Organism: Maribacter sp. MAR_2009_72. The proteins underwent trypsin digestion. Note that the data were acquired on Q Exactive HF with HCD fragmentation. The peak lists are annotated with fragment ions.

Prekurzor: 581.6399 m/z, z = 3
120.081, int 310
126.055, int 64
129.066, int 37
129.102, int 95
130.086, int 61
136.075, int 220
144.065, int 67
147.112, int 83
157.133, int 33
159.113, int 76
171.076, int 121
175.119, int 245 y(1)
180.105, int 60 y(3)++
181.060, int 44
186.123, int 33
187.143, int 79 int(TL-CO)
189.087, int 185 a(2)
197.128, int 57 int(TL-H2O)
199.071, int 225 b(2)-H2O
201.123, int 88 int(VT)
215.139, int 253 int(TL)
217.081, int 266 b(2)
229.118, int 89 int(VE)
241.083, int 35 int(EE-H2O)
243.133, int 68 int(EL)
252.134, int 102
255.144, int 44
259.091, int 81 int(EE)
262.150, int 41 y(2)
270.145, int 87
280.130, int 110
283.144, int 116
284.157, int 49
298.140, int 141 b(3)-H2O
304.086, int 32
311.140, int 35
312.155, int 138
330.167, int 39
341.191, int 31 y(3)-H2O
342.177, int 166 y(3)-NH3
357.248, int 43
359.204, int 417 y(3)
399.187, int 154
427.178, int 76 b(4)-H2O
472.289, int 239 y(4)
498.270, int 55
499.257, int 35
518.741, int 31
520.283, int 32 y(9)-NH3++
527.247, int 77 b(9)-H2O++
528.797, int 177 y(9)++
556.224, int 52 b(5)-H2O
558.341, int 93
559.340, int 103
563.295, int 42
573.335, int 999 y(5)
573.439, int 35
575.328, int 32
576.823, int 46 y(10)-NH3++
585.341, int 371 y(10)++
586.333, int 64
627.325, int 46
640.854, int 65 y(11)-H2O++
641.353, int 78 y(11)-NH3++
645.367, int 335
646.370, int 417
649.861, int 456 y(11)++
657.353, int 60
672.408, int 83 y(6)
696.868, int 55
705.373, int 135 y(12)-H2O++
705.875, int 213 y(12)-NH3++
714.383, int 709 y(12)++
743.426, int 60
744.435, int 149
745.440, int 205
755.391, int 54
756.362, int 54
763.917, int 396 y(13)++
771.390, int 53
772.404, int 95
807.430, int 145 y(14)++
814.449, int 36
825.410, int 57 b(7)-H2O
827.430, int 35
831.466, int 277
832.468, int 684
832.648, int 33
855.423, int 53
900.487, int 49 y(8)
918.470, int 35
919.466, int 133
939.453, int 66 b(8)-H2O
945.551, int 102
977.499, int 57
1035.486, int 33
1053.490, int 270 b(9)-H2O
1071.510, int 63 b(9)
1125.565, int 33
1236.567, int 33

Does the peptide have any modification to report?
No reportable modification.

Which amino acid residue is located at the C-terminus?
Arginine [R].

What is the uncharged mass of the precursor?
1741.898 Da, which is the difference m/z − 1.00728 multiplied by 3.

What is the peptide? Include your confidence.
#1 ESVEELRNNVTLPSR | high
Looks chimeric with: DTISVSGNVLR (2+), giving b(3) 330.167, y(6) 645.367, y(7) 744.435, y(8) 831.466